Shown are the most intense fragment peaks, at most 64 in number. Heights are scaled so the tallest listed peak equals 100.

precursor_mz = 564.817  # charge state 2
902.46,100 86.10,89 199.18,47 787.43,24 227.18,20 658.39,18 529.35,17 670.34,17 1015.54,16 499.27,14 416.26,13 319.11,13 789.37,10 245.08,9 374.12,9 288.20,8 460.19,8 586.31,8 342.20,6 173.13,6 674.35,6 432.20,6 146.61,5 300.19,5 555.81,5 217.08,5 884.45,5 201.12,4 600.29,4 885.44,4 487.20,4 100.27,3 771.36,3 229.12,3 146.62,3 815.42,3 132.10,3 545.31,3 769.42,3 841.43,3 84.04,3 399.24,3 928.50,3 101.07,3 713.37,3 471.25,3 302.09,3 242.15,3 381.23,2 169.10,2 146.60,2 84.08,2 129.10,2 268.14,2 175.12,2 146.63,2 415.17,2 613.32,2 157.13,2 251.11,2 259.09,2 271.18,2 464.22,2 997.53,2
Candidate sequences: {"LLDEELQRL": "firm"}
Elemental formula: C49H85N13O17
Monoisotopic mass: 1127.6186 Da
Intensity explained: 77%
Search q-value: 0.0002
Precursor neutral mass: 1127.619 Da
Residues whose order the peaks leave open: none
Fragment annotation: 132.10 (y1) | 288.20 (y2) | 416.26 (y3) | 529.35 (y4) | 658.39 (y5) | 787.43 (y6) | 902.46 (y7) | 1015.54 (y8) | 227.18 (b2) | 342.20 (b3) | 471.25 (b4) | 600.29 (b5) | 713.37 (b6) | 841.43 (b7) | 997.53 (b8) | 499.27 (b8^2) | 271.18 (y2-17) | 399.24 (y3-17) | 769.42 (y6-18) | 884.45 (y7-18) | 885.44 (y7-17) | 199.18 (a2) | 555.81 (precursor-18^2) | 201.12 (int(LD-28)) | 217.08 (int(DE-28)) | 229.12 (int(LD)) | 242.15 (int(LQ)) | 245.08 (int(DE)) | 259.09 (int(EE)) | 374.12 (int(DEE)) | 487.20 (int(LDEE)) | 84.04 (E-18 immonium) | 86.10 (L/I immonium) | 101.07 (Q immonium)

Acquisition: Taxonomy: Homo sapiens. The analysis was done without digesting the sample with a protease. Instrument: Orbitrap Fusion, HCD.